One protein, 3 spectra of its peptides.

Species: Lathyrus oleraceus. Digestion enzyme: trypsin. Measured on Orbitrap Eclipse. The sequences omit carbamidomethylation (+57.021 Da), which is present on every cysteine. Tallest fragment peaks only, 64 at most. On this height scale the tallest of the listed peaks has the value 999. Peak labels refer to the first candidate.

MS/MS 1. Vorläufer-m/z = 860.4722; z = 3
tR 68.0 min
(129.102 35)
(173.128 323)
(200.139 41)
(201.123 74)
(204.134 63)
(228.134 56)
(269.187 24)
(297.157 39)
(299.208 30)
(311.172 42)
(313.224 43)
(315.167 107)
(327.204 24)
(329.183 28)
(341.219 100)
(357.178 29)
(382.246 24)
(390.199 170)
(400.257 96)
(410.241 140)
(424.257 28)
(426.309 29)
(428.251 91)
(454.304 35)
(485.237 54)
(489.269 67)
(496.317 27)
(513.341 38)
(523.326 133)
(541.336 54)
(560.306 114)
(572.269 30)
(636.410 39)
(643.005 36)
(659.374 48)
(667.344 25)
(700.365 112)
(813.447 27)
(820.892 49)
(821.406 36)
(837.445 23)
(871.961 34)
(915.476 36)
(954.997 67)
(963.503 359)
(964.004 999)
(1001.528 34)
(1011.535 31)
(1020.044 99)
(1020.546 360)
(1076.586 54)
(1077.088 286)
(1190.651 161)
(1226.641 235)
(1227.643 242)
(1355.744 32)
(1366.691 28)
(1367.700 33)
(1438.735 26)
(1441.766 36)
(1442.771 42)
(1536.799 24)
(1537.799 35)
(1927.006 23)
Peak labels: 204.13 = y_2; 390.20 = y_4; 489.27 = y_5; 560.31 = y_6; 659.37 = y_7; 1001.53 = y_11; 1226.64 = y_13; 1441.77 = y_15; 963.50 = y_20++; 1020.04 = y_21++; 1076.59 = y_22++; 201.12 = b_2; 315.17 = b_4; 428.25 = b_5; 541.34 = b_6; 129.10 = y_1-H2O; 955.00 = y_20-NH3++; 1011.54 = y_21-NH3++; 297.16 = b_4-H2O; 410.24 = b_5-H2O; 523.33 = b_6-H2O; 636.41 = b_7-H2O; 173.13 = a_2; 400.26 = a_5; 513.34 = a_6; 228.13 = internal GGI; 327.20 = internal VGGI; 341.22 = internal GGII; 357.18 = internal PSTA; 485.24 = internal PSTAQ; 572.27 = internal PSTAQS; 1227.64 = y_13 isotope; 1442.77 = y_15 isotope
Candidates:
#1 TVGGIILPSTAQSKPQGGEVVAVGEGK | 99%

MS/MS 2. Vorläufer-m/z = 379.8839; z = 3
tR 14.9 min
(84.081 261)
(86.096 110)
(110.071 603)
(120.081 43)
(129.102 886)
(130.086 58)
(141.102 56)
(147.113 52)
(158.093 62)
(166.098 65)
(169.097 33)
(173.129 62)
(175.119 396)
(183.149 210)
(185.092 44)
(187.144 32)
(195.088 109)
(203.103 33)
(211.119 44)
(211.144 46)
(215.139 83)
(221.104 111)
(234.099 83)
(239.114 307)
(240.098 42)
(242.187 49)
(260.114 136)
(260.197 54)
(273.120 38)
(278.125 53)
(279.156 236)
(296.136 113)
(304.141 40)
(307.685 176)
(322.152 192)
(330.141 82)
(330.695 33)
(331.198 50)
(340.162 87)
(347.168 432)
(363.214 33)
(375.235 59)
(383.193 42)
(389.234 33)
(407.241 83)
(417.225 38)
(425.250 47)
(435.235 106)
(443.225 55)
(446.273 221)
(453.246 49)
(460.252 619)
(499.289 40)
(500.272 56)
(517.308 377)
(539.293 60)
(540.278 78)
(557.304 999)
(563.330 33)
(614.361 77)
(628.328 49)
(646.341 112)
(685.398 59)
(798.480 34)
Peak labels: 175.12 = y_1; 347.17 = y_3; 460.25 = y_4; 557.30 = y_5; 279.16 = y_5++; 685.40 = y_6; 798.48 = y_7; 239.11 = b_2; 340.16 = b_3; 453.25 = b_4; 158.09 = y_1-NH3; 273.12 = y_2-NH3; 330.14 = y_3-NH3; 443.23 = y_4-NH3; 539.29 = y_5-H2O; 540.28 = y_5-NH3; 221.10 = b_2-H2O; 322.15 = b_3-H2O; 435.24 = b_4-H2O; 563.33 = b_5-H2O; 330.70 = b_6-H2O++; 211.12 = a_2; 425.25 = a_4; 183.15 = internal PL-CO; 185.09 = internal TT-H2O; 187.14 = internal TL-CO; 203.10 = internal TT; 211.14 = internal PL; 215.14 = internal TL; 242.19 = internal LK; 383.19 = internal PLGD; 84.08 = Imm-K-NH3; 86.10 = Imm-L/I; 110.07 = Imm-H
Candidates:
#1 HTTLKPLGDR | 99%

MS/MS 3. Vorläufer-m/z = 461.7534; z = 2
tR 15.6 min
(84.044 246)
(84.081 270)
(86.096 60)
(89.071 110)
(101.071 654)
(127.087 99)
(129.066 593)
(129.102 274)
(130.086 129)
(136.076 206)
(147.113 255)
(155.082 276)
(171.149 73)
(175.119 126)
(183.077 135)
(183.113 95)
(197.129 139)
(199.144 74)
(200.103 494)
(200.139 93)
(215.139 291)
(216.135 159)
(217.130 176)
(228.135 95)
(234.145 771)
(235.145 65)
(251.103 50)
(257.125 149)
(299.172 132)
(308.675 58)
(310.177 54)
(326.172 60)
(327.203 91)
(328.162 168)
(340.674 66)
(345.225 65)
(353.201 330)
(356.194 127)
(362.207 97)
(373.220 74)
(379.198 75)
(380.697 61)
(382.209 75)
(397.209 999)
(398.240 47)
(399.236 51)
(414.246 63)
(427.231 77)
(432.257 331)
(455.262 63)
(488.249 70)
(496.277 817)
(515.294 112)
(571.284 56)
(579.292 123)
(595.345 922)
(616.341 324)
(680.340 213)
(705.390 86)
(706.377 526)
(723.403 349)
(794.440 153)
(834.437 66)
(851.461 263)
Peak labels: 147.11 = y_1; 234.15 = y_2; 397.21 = y_3; 496.28 = y_4; 595.35 = y_5; 723.40 = y_6; 362.21 = y_6++; 794.44 = y_7; 851.46 = y_8; 129.07 = b_2; 200.10 = b_3; 328.16 = b_4; 427.23 = b_5; 129.10 = y_1-H2O; 130.09 = y_1-NH3; 216.14 = y_2-H2O; 379.20 = y_3-H2O; 705.39 = y_6-H2O; 706.38 = y_6-NH3; 353.20 = y_6-H2O++; 834.44 = y_8-NH3; 101.07 = a_2; 399.24 = a_5; 171.15 = internal VV-CO; 199.14 = internal VV; 200.14 = internal QV-CO; 228.14 = internal QV; 251.10 = internal YS; 257.13 = internal GAQ; 299.17 = internal AQV; 327.20 = internal QVV; 356.19 = internal GAQV; 398.24 = internal AQVV; 84.04 = Imm-Q-NH3; 84.08 = Imm-K-NH3; 136.08 = Imm-Y
Candidates:
#1 AGAQVVYSK | 99%
Probably mixed in: EITM[Oxidation]SAVR, 2+, precursor 461.74. Ions: 175.12 = y_1; 345.23 = y_3; 432.26 = y_4; 579.29 = y_5; 680.34 = y_6

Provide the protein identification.
20 kDa chaperonin, chloroplastic (KIW84_040675, A0A9D4X7V9, Pisum sativum).

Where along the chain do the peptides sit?
HTTLKPLGDR (59-68), TVGGIILPSTAQSKPQGGEVVAVGEGK (80-106), AGAQVVYSK (119-127).

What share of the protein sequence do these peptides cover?
covered=46; length=253 residues; coverage=18%